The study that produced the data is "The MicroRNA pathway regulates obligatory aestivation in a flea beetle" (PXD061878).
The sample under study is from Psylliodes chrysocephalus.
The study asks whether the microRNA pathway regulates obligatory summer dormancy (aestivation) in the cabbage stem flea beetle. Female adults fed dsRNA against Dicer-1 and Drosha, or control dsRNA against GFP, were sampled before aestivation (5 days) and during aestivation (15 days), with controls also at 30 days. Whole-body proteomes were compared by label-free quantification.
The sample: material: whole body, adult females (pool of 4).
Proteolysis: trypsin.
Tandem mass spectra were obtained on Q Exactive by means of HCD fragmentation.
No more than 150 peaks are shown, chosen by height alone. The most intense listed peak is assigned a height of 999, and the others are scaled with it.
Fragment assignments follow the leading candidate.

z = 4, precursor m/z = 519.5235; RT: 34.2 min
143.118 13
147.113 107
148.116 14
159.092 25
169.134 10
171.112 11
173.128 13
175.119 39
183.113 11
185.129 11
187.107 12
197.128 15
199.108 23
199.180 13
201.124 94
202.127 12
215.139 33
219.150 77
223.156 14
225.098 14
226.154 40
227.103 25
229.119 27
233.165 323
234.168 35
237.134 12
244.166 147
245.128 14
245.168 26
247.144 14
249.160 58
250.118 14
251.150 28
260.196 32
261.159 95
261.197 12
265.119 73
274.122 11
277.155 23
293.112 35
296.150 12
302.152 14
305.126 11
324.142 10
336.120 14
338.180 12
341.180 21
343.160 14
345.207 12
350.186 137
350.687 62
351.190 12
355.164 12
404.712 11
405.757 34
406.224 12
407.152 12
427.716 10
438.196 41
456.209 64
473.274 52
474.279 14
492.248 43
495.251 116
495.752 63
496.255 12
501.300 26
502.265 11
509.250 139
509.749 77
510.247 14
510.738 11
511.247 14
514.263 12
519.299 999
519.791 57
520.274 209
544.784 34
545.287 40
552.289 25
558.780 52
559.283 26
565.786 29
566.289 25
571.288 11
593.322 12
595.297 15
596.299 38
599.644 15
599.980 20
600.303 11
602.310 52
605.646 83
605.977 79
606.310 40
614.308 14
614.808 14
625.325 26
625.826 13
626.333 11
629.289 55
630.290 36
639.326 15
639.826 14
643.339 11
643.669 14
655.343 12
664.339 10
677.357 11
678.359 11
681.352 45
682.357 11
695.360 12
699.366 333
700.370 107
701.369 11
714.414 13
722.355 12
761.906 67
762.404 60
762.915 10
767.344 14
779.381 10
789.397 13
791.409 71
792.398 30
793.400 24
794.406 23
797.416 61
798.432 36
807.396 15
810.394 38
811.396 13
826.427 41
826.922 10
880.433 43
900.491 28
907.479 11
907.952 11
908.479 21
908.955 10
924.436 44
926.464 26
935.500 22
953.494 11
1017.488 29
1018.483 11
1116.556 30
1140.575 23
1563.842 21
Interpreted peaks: y1 +K at 147.113; y2 +P at 244.166; y3 +T at 345.207; y5 +GA at 473.274; y6 +E at 602.310; y7 +P at 699.366; y7++ at 350.186; y8 +V at 798.432; y9 +H at 935.500; y11++ +HL at 593.322; y14++ +SHL at 761.906; y15++ +E at 826.427; y16++ +Y at 907.952; y16+++ at 605.646; y17+++ +L at 643.339; b2 +FL at 261.159; b8++ at 514.263; b9 +L at 1140.575; b10++ +H at 639.326; b17+++ at 643.669; y2-H2O at 226.154; y7-H2O at 681.352; y7-H2O++ at 341.180; a2 at 233.165; int(VP-CO) at 169.134; int(TP-CO) at 171.112; int(VP) at 197.128; int(TP) at 199.108; int(HL-CO) at 223.156; int(SH) at 225.098; int(PE) at 227.103; int(HV) at 237.134; int(LY-CO) at 249.160; int(HL) at 251.150; int(YE-CO) at 265.119; int(LY) at 277.155; int(YE) at 293.112; int(SHL) at 338.180; int(PEGA) at 355.164; int(PEGAT) at 456.209; y1 isotope at 148.116; a2 isotope at 234.168; y2 isotope at 245.168; y7++ isotope at 350.687; y7++ 2nd isotope at 351.190; y5 isotope at 474.279; y16+++ isotope at 605.977; y16+++ 2nd isotope at 606.310; b10++ isotope at 639.826; y7-H2O isotope at 682.357; y7 isotope at 700.370; y7 2nd isotope at 701.369; y14++ isotope at 762.404; y15++ isotope at 826.922
Ranked matches:
#1 FLYESHLHLHVPEGATPK 0.99
Mods: none
Elemental formula: C97H143N25O26
Theoretical neutral mass: 2074.0636 Da
Explained intensity: 42%
Protein: Lon protease homolog (PSYICH_LOCUS650, A0A9P0G7C0)
Protein positions: 560-577
Neutral mass: 2074.065 Da
Order not fixed by the main ion series: S5-L7, G14-A15